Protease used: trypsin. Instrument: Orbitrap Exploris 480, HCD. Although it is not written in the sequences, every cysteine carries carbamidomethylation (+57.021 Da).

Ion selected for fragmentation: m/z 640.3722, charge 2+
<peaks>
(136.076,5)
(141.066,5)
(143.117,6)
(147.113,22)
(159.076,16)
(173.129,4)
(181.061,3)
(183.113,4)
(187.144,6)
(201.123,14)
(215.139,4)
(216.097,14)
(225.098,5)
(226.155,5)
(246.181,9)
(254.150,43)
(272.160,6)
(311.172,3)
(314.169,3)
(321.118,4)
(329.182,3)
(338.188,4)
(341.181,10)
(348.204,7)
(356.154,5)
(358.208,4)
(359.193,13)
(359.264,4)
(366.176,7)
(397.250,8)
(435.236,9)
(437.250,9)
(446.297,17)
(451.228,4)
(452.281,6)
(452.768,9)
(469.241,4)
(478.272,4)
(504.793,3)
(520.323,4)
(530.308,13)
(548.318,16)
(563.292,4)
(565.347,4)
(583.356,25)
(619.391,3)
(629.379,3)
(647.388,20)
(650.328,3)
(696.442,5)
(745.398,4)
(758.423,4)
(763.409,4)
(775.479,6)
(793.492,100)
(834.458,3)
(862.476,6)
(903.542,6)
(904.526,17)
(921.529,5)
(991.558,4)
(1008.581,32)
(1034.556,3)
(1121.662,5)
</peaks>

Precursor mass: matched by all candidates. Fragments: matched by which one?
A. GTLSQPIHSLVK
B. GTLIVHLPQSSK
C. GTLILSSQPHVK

Which one? A, GTLSQPIHSLVK. Ion matches (b and y): 15 for A, 6 for B and 8 for C.

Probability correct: 99%
Fragment matches:
mz,ion
147.113,y_1
246.181,y_2
359.264,y_3
446.297,y_4
583.356,y_5
696.442,y_6
793.492,y_7
397.250,y_7^2
1008.581,y_9
504.793,y_9^2
1121.662,y_10
159.076,b_2
272.160,b_3
359.193,b_4
1034.556,b_10
565.347,y_5-H2O
775.479,y_7-H2O
903.542,y_8-H2O
904.526,y_8-NH3
452.768,y_8-NH3^2
991.558,y_9-NH3
141.066,b_2-H2O
254.150,b_3-H2O
341.181,b_4-H2O
469.241,b_5-H2O
173.129,internal LS-CO
183.113,internal LS-H2O
187.144,internal TL-CO
201.123,internal LS
215.139,internal TL
216.097,internal SQ
225.098,internal HS
311.172,internal LSQ-H2O
329.182,internal LSQ
348.204,internal PIH
435.236,internal PIHS
437.250,internal HSLV
548.318,internal PIHSL
647.388,internal PIHSLV